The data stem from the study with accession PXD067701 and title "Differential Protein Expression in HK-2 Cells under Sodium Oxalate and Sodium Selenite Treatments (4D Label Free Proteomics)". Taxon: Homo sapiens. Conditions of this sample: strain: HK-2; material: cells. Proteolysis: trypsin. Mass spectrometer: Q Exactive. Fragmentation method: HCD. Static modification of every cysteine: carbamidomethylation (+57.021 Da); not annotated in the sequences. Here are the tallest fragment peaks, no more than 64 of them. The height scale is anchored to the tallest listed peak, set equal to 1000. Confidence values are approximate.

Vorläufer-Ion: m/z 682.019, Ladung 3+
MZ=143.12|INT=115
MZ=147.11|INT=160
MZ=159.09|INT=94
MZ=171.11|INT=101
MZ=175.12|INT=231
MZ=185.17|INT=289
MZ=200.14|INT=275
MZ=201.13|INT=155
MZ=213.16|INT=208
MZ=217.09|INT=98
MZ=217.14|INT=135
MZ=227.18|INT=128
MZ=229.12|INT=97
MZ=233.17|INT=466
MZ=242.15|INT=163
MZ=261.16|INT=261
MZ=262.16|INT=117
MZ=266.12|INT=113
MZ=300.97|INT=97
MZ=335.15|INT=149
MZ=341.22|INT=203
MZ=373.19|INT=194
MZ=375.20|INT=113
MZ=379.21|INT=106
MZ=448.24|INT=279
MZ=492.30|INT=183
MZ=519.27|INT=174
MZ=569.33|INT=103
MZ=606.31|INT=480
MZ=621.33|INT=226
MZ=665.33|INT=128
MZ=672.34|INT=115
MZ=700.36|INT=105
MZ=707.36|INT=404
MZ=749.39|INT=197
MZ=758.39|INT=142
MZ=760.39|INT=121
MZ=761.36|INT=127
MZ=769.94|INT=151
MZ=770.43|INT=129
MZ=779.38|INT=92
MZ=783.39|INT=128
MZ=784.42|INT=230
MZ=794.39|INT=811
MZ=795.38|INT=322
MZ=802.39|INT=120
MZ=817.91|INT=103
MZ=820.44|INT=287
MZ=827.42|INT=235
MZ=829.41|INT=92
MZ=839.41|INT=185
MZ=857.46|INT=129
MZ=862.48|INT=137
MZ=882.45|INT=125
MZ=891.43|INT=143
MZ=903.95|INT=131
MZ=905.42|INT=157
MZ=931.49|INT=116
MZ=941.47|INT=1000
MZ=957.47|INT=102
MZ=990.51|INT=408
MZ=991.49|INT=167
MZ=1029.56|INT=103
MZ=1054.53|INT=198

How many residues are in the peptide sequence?
18 residues.

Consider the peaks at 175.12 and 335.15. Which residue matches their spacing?
Subtraction gives 160.03, which matches the residue mass of cysteine (C) with carbamidomethylation (160.03).

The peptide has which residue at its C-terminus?
Arginine (R)

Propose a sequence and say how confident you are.
1. VLQLDSGNYLFSTSAICR (secure)

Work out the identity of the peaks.
y(1) = 175.12, a(2) = 185.17, int(LD-28) = 201.13, b(2) = 213.16, int(LD) = 229.12, int(LF-28) = 233.17, int(LQ) = 242.15, int(LF) = 261.16, y(2) = 335.15, b(3) = 341.22, y(3) = 448.24, y(4) = 519.27, b(5) = 569.33, y(5) = 606.31, y(6) = 707.36, y(7) = 794.39, b(8) = 827.42, y(8) = 941.47, b(9) = 990.51, y(9) = 1054.53

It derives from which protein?
Methionine--tRNA ligase, cytoplasmic (MARS1, P56192), residues 50 to 67.

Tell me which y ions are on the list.
y1, y2, y3, y4, y5, y6, y7, y8 and y9.

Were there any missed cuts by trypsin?
None present.